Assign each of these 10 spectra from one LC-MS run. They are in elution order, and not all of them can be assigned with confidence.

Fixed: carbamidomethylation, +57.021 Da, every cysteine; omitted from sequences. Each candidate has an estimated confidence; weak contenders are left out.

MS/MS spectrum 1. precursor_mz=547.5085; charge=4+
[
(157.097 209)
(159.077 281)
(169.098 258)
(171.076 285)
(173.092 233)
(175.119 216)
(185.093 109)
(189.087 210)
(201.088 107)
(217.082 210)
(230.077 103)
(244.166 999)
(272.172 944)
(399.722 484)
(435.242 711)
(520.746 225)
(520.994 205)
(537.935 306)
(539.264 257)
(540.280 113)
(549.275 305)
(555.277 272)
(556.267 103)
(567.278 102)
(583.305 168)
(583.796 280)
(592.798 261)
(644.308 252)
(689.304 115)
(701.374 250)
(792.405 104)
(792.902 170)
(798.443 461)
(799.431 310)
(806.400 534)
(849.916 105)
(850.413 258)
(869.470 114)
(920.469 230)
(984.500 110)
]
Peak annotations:
157.097	int(SP-CO)
159.077	b2
169.098	int(AP)
171.076	int(ST-H2O)
173.092	int(AE-CO)
185.093	int(SP)
189.087	int(ST)
201.088	int(AE)
217.082	int(TD)
230.077	int(DN)
244.166	y2
399.722	y7^2
435.242	y8^2
537.935	y15^3
555.277	int(PAKEE)
583.796	y11-H2O^2
592.798	y11^2
701.374	y6
798.443	y7
806.400	y15^2
849.916	y16^2
869.470	y8
984.500	y9
Putative peptide: ASTDNSPS[Formyl]SKAEDAPAKEEPK [0.15]; ASTDNSPSS[Formyl]KAEDAPAKEEPK [0.15]; none of these [0.70]

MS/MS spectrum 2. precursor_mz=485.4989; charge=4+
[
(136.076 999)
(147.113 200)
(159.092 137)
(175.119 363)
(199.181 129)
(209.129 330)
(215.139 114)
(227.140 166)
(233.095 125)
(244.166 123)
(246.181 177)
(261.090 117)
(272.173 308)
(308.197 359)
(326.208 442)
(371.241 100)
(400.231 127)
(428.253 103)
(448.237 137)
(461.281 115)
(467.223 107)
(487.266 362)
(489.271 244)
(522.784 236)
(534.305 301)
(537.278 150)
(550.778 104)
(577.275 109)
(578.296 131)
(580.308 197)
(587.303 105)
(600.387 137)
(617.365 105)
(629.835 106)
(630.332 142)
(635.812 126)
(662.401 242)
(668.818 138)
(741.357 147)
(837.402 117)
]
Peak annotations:
136.076	imm Y
175.119	y1
209.129	b2-H2O
227.140	b2
272.173	y2
308.197	b3-H2O
326.208	b3
371.241	y3
400.231	y6^2
487.266	y8^2
489.271	b4
522.784	y9^2
534.305	y4
578.296	y10-H2O^2
587.303	y10^2
635.812	y11-NH3^2
662.401	y5
Putative peptide: [Delta:H(2)C(2)]-ISVYYNEASSHKYVPR [0.90]
Calculated monoisotopic mass: 1937.9636 Da | Matched intensity: 62% | Cleavages seen: 12 of 15

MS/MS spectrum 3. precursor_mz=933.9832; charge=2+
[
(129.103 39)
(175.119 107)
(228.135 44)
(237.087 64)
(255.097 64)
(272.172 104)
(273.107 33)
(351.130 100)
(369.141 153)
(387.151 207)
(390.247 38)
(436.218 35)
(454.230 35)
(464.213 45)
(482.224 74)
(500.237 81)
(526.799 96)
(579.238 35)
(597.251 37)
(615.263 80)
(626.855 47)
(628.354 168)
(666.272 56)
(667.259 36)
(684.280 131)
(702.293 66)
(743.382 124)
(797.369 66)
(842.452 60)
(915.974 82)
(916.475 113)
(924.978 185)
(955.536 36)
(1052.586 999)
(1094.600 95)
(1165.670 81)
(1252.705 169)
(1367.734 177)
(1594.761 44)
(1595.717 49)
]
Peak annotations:
175.119	y1
228.135	int(NL)
255.097	b2-H2O
273.107	b2
369.141	b3-H2O
387.151	b3
390.247	y3
482.224	b4-H2O
500.237	b4
526.799	y9^2
597.251	b5-H2O
615.263	b5
626.855	y11^2
628.354	y5
684.280	b6-H2O
702.293	b6
743.382	y6
797.369	b7-H2O
842.452	y7
924.978	prec-H2O^2
955.536	y8
1052.586	y9
1165.670	y10
1252.705	y11
1367.734	y12
Putative peptide: [Acetyl]-ETNLDSLPLVDTHSKR [0.85]; none of these [0.15]
Calculated monoisotopic mass: 1865.9483 Da | Matched intensity: 78% | Cleavages seen: 12 of 15 | Organism: Homo sapiens

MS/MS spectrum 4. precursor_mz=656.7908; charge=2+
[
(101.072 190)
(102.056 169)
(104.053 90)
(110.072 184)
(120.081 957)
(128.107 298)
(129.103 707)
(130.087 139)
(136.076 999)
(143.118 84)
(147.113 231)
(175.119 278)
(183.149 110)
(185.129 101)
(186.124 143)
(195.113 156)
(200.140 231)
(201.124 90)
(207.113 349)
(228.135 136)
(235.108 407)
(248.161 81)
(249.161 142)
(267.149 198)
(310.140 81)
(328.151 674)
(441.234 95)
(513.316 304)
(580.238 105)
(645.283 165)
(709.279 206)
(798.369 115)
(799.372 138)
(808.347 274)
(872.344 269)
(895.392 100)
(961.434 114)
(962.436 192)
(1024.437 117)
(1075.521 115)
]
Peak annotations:
102.056	imm E
104.053	imm M
128.107	a1
136.076	imm Y
175.119	y1
185.129	a2
195.113	b2-H2O
310.140	b3-H2O
328.151	b3
441.234	b4
580.238	y4
645.283	y5-CH4SO
709.279	y5
808.347	y6-CH4SO
872.344	y6
Putative peptide: [Acetyl]-LGDLYEEEM[Oxidation]R [0.85]; none of these [0.15]
Calculated monoisotopic mass: 1311.5653 Da | Matched intensity: 42% | Cleavages seen: 5 of 9

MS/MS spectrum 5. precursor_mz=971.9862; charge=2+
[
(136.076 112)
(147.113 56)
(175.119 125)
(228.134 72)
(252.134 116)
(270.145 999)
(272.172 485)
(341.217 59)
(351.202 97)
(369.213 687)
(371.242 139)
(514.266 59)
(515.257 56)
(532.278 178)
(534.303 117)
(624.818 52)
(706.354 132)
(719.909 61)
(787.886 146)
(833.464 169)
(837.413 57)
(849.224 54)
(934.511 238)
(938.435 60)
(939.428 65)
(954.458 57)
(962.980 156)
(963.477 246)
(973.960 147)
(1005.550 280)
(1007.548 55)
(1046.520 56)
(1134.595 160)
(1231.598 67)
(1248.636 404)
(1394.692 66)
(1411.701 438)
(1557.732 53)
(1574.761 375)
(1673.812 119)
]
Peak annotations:
136.076	imm Y
175.119	y1
252.134	b2-H2O
270.145	b2
272.172	y2
341.217	a3
351.202	b3-H2O
369.213	b3
371.242	y3
514.266	b4-H2O
532.278	b4
534.303	y4
624.818	y11^2
706.354	y12^2
787.886	y13^2
833.464	y7
837.413	y14^2
934.511	y8
938.435	b7
962.980	prec-H2O^2
963.477	prec-NH3^2
1005.550	y9
1134.595	y10
1231.598	y11-NH3
1248.636	y11
1411.701	y12
1557.732	y13-NH3
1574.761	y13
Putative peptide: [Acetyl]-INVYYNEATGNKYVPR [0.85]; none of these [0.15]
Calculated monoisotopic mass: 1941.9585 Da | Matched intensity: 88% | Cleavages seen: 12 of 15 | Organism: Homo sapiens

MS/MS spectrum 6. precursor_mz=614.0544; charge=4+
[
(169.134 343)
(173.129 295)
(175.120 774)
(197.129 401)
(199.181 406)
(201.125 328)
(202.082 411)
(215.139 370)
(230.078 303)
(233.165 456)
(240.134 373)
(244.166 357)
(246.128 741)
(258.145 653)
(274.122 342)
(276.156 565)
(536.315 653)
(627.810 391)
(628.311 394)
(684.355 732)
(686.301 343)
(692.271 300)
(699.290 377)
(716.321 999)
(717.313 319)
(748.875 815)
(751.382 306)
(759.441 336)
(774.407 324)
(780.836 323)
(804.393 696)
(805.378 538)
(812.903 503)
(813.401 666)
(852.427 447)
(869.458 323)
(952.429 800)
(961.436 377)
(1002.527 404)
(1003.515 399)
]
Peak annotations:
202.082	b2
230.078	int(ND)
258.145	y2-H2O
276.156	y2
536.315	y4
627.810	y10^2
628.311	y10^2 iso1
684.355	y11^2
699.290	b6-NH3
716.321	b6
748.875	y12^2
751.382	y18^3
804.393	y13-NH3^2
812.903	y13^2
813.401	y13^2 iso1
852.427	y7-NH3
869.458	y14^2
Putative peptide: SNEKQELQELNDRFAN[Deamidated]FIEK [0.55]; SNEKQELQELN[Deamidated]DRFANFIEK [0.30]; none of these [0.15]

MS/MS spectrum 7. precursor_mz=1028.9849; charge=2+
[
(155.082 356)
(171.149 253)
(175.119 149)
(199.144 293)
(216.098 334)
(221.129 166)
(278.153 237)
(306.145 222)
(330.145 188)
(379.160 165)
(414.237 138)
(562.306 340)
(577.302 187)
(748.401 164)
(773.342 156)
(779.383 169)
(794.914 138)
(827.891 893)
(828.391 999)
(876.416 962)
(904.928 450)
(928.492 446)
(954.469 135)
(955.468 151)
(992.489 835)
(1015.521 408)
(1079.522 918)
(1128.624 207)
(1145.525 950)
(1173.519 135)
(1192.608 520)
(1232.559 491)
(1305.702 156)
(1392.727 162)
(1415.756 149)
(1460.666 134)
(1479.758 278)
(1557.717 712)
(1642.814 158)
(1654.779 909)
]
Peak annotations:
155.082	int(GP)
175.119	y1
221.129	a2
278.153	a3
306.145	b3
773.342	y7
827.891	y16^2
828.391	y16^2 iso1
876.416	y17^2
904.928	y18^2
1145.525	y11
1232.559	y12
1460.666	y14
1557.717	y15
1654.779	y16
Putative peptide: TFGPPPS[Formyl]LSPGAFSYSSSSR [0.40]; none of these [0.60]

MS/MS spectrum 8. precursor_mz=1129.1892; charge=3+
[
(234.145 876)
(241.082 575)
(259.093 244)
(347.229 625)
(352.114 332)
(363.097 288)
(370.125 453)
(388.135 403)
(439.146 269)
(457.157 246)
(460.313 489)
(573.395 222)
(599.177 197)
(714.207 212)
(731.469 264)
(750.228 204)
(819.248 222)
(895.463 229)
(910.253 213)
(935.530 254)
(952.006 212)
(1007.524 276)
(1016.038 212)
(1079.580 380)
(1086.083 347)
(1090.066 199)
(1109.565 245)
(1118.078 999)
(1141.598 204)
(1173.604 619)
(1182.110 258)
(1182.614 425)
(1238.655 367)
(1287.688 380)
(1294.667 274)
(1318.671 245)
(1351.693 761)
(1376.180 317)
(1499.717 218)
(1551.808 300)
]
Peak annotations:
234.145	y2
241.082	b2-H2O
259.093	b2
347.229	y3
363.097	int(SCD)
370.125	b3-H2O
388.135	b3
457.157	b4-H2O
460.313	y4
573.395	y5
731.469	y7
750.228	b6
895.463	y19^2
910.253	b7
935.530	y9
952.006	y20^2
1007.524	y21-NH3^2
1016.038	y21^2
1079.580	y11
1086.083	y23-CH4SO^2
1109.565	y23-NH3^2
1118.078	y23^2
1173.604	y24-NH3^2
1182.110	y24^2
1182.614	y24^2 iso1
1238.655	y25^2
1287.688	y15-CH4SO
1294.667	y14
1318.671	y26^2
1351.693	y15
1376.180	y27^2
1499.717	y29^2
1551.808	y17
Putative peptide: [Acetyl]-ESESCDCLQGFQLTHSLGGGTGSGM[Oxidation]GTLLISK [0.90]
Calculated monoisotopic mass: 3384.5272 Da | Matched intensity: 88% | Cleavages seen: 20 of 31

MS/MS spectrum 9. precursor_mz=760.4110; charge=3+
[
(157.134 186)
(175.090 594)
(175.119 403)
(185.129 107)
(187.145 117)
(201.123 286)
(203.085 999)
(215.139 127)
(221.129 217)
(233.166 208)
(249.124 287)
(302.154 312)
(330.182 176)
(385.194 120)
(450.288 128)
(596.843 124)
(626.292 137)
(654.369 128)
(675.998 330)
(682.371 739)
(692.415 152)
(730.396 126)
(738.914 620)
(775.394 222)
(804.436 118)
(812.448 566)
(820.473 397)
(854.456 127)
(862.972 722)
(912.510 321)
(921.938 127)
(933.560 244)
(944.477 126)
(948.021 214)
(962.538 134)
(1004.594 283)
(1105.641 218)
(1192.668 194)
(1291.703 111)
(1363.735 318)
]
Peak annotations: none made
Putative peptide: unidentified

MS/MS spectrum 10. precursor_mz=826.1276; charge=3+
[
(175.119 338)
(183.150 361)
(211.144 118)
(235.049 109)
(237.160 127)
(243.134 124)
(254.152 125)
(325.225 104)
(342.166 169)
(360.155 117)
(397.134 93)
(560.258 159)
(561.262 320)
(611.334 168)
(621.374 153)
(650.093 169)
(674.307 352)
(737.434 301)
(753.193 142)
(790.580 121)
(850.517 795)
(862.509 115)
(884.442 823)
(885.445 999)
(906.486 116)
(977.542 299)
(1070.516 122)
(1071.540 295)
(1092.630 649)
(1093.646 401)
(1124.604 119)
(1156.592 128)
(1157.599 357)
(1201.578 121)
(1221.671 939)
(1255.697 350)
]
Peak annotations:
175.119	y1
243.134	int(IE)
360.155	int(PFD)
611.334	y10^2
621.374	y5
737.434	b7
850.517	b8
862.509	y7
977.542	y8
1092.630	b10
1124.604	y9
1221.671	y10
1255.697	b11
Putative peptide: [Delta:H(2)C(2)]-VRVPTTGIIEYPFDLQSVIFR [0.25]; none of these [0.75]

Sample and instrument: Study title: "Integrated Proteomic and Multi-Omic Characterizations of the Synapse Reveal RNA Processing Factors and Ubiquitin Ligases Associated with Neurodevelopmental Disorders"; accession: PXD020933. Species in the dataset: Homo sapiens and Mus musculus. The study maps the composition of the excitatory synapse by proteomics of postsynaptic density (PSD) preparations from human iPSC-derived induced neurons and third-trimester fetal human cortex. It also maps the interactors of the neurodevelopmental disorder proteins CUL3 and DDX3X by immunoprecipitation from adult mouse cortex, with IgG as control. Experimental condition: strain: hiPSC-derived induced neurons; material: induced neurons; time: 3 weeks; extract: postsynaptic density fraction. The digest was prepared with trypsin. Instrument: Q Exactive; fragmentation: HCD.